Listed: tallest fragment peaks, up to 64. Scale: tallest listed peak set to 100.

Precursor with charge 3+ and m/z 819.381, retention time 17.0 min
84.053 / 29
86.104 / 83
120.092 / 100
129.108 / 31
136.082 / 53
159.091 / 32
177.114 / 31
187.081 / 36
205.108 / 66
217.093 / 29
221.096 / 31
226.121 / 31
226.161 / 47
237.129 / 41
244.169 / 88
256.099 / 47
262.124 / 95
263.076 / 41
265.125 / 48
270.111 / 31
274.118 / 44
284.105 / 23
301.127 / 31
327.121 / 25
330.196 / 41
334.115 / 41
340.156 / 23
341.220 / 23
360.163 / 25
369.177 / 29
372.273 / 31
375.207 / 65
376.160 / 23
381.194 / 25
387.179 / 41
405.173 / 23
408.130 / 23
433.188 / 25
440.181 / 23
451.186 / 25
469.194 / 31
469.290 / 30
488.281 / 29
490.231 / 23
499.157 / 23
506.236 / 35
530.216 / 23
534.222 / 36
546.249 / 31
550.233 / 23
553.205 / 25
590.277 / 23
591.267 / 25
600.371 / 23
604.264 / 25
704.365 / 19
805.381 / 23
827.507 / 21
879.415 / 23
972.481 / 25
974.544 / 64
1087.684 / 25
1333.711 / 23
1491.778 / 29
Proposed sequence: ADM(+15.99)YTYGFGTDMLFNIIDKPK [probable]
Intensity explained: 23%; Precursor neutral mass: 2455.121 Da
What each peak is: 244.169 y2, 372.273 y3, 600.371 y5, 827.507 y7, 974.544 y8, 1087.684 y9, 1333.711 y11, 1491.778 y13, 187.081 b2, 334.115 b3, 226.161 y2-18, 469.290 y4-18, 270.111 b3-64, 534.222 b5-64

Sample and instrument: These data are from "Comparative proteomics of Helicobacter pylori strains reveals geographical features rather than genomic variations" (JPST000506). Experimental condition: organism: Helicobacter pylori. Digestion: trypsin.